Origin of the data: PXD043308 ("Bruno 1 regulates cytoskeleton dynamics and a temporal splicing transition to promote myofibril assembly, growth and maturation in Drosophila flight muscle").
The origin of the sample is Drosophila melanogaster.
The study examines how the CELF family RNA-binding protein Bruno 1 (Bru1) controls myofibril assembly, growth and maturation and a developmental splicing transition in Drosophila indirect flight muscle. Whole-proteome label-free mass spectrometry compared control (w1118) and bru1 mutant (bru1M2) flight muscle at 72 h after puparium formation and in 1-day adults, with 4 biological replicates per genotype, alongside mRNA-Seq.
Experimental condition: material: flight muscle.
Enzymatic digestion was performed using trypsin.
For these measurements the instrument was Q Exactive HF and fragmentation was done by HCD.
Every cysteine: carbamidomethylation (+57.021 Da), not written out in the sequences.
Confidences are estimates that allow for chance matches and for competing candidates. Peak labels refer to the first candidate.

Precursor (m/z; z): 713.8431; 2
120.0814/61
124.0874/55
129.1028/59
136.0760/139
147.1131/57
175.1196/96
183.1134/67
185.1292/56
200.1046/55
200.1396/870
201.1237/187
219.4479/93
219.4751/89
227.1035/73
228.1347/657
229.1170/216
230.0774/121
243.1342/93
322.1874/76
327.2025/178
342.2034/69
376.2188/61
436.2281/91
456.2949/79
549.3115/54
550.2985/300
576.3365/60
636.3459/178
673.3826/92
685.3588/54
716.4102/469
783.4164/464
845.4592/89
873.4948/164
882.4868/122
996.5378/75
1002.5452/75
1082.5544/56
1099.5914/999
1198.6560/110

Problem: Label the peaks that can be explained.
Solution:
120.0814 → imm(F)
175.1196 → y1
230.0774 → b2
322.1874 → y2
436.2281 → y3
549.3115 → y4
636.3459 → y5
783.4164 → y6
882.4868 → y7
996.5378 → y8

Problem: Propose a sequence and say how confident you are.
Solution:
1. NDSNNVFSINFR, probability 99%

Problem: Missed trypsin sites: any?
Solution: Count: 0.

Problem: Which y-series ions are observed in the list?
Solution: y1, y2, y3, y4, y5, y6, y7 and y8.

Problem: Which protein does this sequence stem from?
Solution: Presequence protease, mitochondrial (CG3107, Q9V9E3), residues 106 to 117.

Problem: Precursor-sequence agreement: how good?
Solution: The calculated m/z is 713.8391, so the error is +5.6 ppm.